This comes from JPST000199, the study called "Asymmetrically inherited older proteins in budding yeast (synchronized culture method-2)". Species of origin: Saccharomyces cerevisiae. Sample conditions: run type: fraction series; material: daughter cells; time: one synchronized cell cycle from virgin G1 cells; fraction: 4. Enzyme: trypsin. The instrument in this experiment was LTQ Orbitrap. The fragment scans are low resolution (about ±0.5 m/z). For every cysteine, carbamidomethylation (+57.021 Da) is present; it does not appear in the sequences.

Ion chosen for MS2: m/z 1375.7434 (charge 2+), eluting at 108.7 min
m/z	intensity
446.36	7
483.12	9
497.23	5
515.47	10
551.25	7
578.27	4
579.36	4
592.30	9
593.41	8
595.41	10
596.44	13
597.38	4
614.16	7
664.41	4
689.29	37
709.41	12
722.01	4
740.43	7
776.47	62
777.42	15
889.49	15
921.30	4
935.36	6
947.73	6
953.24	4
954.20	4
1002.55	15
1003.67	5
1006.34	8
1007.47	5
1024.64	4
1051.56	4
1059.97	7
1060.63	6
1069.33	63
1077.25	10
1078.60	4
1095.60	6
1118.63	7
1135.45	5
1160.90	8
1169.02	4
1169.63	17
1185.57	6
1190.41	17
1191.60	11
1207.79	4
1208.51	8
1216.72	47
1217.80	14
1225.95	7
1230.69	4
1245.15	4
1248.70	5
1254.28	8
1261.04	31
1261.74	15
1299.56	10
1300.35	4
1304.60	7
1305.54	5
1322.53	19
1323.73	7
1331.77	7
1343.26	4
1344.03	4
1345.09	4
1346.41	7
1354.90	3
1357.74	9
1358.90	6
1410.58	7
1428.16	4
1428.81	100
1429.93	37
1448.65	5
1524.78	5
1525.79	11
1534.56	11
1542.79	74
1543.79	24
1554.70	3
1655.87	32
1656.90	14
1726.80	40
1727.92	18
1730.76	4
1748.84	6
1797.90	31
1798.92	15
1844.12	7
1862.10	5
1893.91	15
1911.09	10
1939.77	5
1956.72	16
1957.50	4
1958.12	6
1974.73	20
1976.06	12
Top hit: NDAITVPEIAALNPDTLLISPGPGHPK
Match confidence: confident, 99%
Calculated monoisotopic mass: 2749.4650 Da
Explained intensity: 68%
Bond coverage: 18 of 26
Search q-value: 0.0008
Protein's organism: Saccharomyces cerevisiae
Measured neutral mass: 2749.472 Da
Residues the ladder does not order: N1-D2, A3-I4, P7-E8, T16-L17, G22-H25, P26-K27
Explained peaks: {"b5-H2O": 497.23, "y6": 592.30, "b6": 614.16, "y7": 689.29, "y8": 776.47, "y8+i": 777.42, "y9": 889.49, "b9-H2O": 935.36, "y10": 1002.55, "y10+i": 1003.67, "b10": 1024.64, "y21(2+)": 1069.33, "b11-NH3": 1078.60, "b11": 1095.60, "y22(2+)": 1118.63, "y23(2+)": 1169.63, "b12": 1208.51, "y12": 1216.72, "y12+i": 1217.80, "b25(2+)": 1254.28, "y25(2+)": 1261.04, "b13-H2O": 1304.60, "b13": 1322.53, "y13": 1331.77, "y14": 1428.81, "y14+i": 1429.93, "y15-H2O": 1524.78, "y15-NH3": 1525.79, "y15": 1542.79, "y15+i": 1543.79, "y16": 1655.87, "y16+i": 1656.90, "y17": 1726.80, "y17+i": 1727.92, "b17": 1748.84, "y18": 1797.90, "y18+i": 1798.92, "b18": 1862.10, "y19-NH3": 1893.91, "y19": 1911.09, "b19-NH3": 1958.12}